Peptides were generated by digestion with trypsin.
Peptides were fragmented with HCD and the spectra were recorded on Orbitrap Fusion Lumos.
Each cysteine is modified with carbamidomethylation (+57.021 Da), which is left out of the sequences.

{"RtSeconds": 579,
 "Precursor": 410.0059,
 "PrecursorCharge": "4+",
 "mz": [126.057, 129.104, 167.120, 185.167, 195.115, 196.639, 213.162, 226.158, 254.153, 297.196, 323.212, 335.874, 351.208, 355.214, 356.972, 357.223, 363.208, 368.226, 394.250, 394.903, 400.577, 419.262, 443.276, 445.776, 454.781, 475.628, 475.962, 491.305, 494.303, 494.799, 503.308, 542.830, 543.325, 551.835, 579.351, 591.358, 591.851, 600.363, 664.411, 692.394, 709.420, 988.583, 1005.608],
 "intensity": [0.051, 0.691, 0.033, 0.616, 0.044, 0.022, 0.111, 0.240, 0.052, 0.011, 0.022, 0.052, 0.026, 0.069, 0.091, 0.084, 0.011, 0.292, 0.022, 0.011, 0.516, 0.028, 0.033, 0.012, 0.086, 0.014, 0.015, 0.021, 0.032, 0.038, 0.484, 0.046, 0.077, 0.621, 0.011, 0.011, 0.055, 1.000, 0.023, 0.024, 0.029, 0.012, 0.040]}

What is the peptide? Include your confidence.
1) LVPKPPPAKPSRPRP - 99%

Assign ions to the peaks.
709.420  y(6)
355.214  y(6)(2+)
419.262  y(7)(2+)
454.781  y(8)(2+)
1005.608  y(9)
503.308  y(9)(2+)
335.874  y(9)(3+)
551.835  y(10)(2+)
368.226  y(10)(3+)
600.363  y(11)(2+)
400.577  y(11)(3+)
664.411  y(12)(2+)
443.276  y(12)(3+)
475.628  y(13)(3+)
356.972  y(13)(4+)
213.162  b(2)
692.394  y(6)-NH3
445.776  y(8)-H2O(2+)
988.583  y(9)-NH3
494.303  y(9)-H2O(2+)
494.799  y(9)-NH3(2+)
542.830  y(10)-H2O(2+)
543.325  y(10)-NH3(2+)
591.358  y(11)-H2O(2+)
591.851  y(11)-NH3(2+)
185.167  a(2)
167.120  int PP-CO
195.115  int PP
226.158  int PK
297.196  int PAK
323.212  int PKP
363.208  int PPPA
394.250  int PPAK
491.305  int PPPAK
357.223  y(13)(4+) M+1
475.962  y(13)(3+) M+1